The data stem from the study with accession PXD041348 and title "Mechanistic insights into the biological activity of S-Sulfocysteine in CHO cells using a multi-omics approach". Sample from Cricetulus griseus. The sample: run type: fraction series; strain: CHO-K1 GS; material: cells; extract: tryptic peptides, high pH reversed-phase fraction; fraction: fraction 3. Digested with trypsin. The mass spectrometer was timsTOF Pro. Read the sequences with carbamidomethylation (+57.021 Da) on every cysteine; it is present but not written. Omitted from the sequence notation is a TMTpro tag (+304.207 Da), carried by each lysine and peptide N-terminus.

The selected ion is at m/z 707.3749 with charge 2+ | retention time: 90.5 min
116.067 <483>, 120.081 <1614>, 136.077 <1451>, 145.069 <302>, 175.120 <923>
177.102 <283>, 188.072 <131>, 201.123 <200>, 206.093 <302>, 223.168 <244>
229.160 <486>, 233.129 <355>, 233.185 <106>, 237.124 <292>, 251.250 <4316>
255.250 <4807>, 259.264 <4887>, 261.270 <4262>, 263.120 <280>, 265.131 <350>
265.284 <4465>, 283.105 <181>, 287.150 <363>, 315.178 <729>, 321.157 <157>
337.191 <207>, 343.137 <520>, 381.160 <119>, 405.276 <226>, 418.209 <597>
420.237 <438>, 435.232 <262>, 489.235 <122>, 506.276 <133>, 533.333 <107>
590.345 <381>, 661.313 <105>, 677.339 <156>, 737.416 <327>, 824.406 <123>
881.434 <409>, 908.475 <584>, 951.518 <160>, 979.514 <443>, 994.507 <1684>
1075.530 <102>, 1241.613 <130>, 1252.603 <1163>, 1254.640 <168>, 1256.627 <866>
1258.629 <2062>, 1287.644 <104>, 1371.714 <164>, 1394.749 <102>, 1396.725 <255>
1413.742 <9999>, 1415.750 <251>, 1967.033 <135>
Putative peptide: DLGFNGAPYR
Assignment confidence: high, 99%
Modified residues: only the fixed ones | Theoretical neutral mass: 1412.7373 Da | Matched intensity: 37% | Cleavages seen: 7 of 9 | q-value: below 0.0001 | Neutral mass: 1412.735 Da
Identified fragments: prec (1413.742), y9 (994.507), imm F (120.081), imm Y (136.077), y1 (175.120), y3-NH3 (418.209), b6 (908.475), b7 (979.514), b1 (420.237), y8 (881.434), b3 (590.345), b4 (737.416), y3 (435.232), a7 (951.518), y2-NH3 (321.157), y6 (677.339), y4 (506.276), y7 (824.406), b2 (533.333)